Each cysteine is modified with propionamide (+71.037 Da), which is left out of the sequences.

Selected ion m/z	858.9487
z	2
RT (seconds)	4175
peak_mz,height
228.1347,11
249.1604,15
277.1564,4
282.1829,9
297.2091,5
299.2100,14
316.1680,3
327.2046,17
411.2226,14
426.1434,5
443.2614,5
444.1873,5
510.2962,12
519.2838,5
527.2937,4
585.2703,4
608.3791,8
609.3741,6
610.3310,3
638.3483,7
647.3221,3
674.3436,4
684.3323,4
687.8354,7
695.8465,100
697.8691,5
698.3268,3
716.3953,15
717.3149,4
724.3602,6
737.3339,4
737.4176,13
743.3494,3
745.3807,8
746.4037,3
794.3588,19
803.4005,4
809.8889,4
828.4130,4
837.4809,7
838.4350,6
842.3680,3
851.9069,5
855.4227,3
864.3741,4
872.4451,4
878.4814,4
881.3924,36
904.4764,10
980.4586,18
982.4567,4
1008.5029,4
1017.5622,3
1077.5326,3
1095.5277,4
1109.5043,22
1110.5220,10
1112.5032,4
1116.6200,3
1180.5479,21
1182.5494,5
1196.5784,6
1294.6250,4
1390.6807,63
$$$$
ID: GGLVPLAEVSGCCTLR
Confidence: 0.99
Modified residues: only the fixed ones
Formula: C72H125N21O23S2
Monoisotopic mass: 1715.8699 Da
Backbone bonds with an ion: 9 of 15
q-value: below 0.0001
Protein's organism: Homo sapiens
Order not shown by the fragments: G1-L3, C12-R16
Labelled peaks:
228.1347  b3
282.1829  internal PLA
299.2100  a4
327.2046  b4
411.2226  internal PLAE
510.2962  internal PLAEV
608.3791  b7
647.3221  y11(2+)
695.8465  y12(2+)
737.3339  y5
737.4176  b8
745.3807  y13(2+)
794.3588  y6
864.3741  y7-NH3
881.3924  y7
980.4586  y8
1109.5043  y9
1180.5479  y10
1390.6807  y12

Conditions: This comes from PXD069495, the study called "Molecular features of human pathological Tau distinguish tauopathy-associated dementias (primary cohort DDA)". Material from Homo sapiens was analysed. The sample: material: cerebral cortex; clinical group: chronic traumatic encephalopathy; extract: sarkosyl-insoluble fraction. The protein sample was treated with trypsin for digestion. MS instrument: timsTOF Pro.